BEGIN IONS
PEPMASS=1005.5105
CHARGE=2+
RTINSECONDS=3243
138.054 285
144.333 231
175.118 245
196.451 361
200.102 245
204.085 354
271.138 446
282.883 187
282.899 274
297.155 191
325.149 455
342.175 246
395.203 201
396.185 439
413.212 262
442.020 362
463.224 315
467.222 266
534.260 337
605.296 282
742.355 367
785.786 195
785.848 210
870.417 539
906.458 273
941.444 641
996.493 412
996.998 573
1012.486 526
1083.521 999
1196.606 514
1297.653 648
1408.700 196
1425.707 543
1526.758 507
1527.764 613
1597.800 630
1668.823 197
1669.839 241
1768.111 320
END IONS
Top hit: QAAAAATQTIAAAQHAASSNR (prob. 99%)
Formula: C81H136N30O30
Calculated mass: 2009.0039 Da
Share of listed intensity explained: 77%
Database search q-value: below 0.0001
Protein: Talin 1 (TLN1, A0A671YKR0)
Taxon: Sparus aurata
Neutral mass: 2009.006 Da
Peak annotations: 175.12 [y1]; 200.10 [b2]; 271.14 [b3]; 325.15 [b4-NH3]; 342.18 [b4]; 395.20 [b5-H2O]; 396.19 [b5-NH3]; 413.21 [b5]; 463.22 [y4]; 467.22 [b6-NH3]; 534.26 [y5]; 605.30 [y6]; 742.36 [y7]; 870.42 [y8]; 941.44 [y9]; 996.49 [precursor-H2O²⁺]; 997.00 [precursor-NH3²⁺]; 1012.49 [y10]; 1083.52 [y11]; 1196.61 [y12]; 1297.65 [y13]; 1425.71 [y14]; 1526.76 [y15]; 1527.76 [y15+i]; 1597.80 [y16]; 1668.82 [y17]; 1669.84 [y17+i]

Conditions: The analysed material came from Sparus aurata. Conditions of this sample: material: skin mucus; treatment: hypoxia. The peptides result from digestion with trypsin. The instrument in this experiment was Q Exactive.